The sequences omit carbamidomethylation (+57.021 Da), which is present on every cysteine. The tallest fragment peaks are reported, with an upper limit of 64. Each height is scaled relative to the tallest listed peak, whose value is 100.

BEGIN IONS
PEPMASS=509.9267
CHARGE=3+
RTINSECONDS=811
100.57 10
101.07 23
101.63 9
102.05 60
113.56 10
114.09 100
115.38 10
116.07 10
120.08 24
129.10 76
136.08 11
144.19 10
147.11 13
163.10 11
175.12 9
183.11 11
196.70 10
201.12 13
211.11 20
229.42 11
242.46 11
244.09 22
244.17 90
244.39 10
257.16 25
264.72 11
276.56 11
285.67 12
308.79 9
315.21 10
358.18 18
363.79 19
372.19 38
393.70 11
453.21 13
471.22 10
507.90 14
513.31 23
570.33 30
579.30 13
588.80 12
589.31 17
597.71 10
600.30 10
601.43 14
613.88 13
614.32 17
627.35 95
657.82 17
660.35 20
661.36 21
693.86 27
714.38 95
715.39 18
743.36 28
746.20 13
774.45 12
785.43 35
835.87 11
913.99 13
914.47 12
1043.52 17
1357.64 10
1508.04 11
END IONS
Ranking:
1. [+42.0106]-VSKQEEASGGPTAPK | confident, 99%
Mods: acetylation on the N-terminus
Chemical formula: C64H106N18O25
Precursor error: +0.4 ppm
Bonds covered: 11 of 14
From protein: Vasodilator-stimulated phosphoprotein (VASP, P50552)
Location: 238-252
Taxon: Homo sapiens
Neutral mass: 1526.758 Da
Peak identities: [(114.09, "a1"), (714.38, "y8"), (627.35, "y7"), (244.17, "y2"), (129.10, "y1-H2O"), (102.05, "immonium E"), (372.19, "b6²⁺"), (785.43, "y9"), (570.33, "y6"), (743.36, "b6"), (693.86, "y14²⁺"), (257.16, "y5²⁺"), (513.31, "y5"), (101.07, "immonium Q"), (211.11, "b2-H2O"), (1043.52, "y11"), (614.32, "b5"), (147.11, "y1"), (201.12, "a2"), (285.67, "y6²⁺"), (914.47, "y10"), (471.22, "b9-NH3²⁺"), (315.21, "y3")]

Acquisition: The sample was sourced from Homo sapiens. Digestion enzyme: trypsin. Which fragmentation method? HCD.